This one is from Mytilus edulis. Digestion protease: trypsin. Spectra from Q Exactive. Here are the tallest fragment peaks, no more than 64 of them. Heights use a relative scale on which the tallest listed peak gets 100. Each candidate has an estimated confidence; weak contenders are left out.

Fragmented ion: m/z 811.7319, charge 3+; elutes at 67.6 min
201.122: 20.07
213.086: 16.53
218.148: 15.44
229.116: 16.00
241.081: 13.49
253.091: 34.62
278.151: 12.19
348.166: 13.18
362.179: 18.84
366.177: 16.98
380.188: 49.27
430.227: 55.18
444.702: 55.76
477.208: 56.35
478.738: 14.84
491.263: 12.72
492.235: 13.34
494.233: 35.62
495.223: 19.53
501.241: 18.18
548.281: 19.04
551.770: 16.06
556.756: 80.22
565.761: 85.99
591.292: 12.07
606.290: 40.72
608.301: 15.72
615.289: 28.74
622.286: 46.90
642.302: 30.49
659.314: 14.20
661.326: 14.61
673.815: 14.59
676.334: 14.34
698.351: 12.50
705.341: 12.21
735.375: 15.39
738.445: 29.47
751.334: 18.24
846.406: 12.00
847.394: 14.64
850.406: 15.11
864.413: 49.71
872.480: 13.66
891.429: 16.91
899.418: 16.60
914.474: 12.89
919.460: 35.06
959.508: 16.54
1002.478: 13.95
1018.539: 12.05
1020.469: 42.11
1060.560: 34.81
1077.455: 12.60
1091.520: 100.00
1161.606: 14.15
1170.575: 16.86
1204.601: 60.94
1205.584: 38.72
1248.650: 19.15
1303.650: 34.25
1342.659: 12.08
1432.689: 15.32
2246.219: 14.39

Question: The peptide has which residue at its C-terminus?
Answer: K, lysine.

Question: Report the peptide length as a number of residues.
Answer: A total of 22 residues.

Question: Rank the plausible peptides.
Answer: ELHDLAGQHEVIAENTQGNVMK
Match probability: 99%
Alternatives: none

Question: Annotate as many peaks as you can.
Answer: y10 = 1091.520 | b10 2+ = 565.761 | b10-H2O 2+ = 556.756 | y11 = 1204.601 | b4-H2O = 477.208 | b8 = 864.413 | b3 = 380.188 | y9 = 1020.469 | b11-H2O 2+ = 606.290 | int QHEV = 494.233 | int HD = 253.091 | y12 = 1303.650 | b11 2+ = 615.289 | int DL-CO = 201.122 | b4 = 495.223 | y5 = 548.281 | b3-H2O = 362.179 | b9 2+ = 501.241 | int LHD = 366.177 | y8 = 891.429 | int DL = 229.116 | b5 = 608.301 | y13 = 1432.689 | b8-NH3 = 847.394 | b6-H2O = 661.326 | y6 = 676.334 | y6-NH3 = 659.314 | y9-H2O = 1002.478 | b9-H2O 2+ = 492.235 | y4 = 491.263 | b13-H2O 2+ = 698.351 | y2 = 278.151 | b12 = 1342.659 | b8-H2O = 846.406

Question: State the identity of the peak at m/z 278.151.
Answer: m/z 278.151, ion y2, the last 2 residues (MK), charge 1+.

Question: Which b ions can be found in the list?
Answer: b3, b4, b5, b8, b9, b10, b11 and b12.

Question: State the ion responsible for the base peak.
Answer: mz=1091.520; ion=y10; description=the last 10 residues (AENTQGNVMK), charge 1+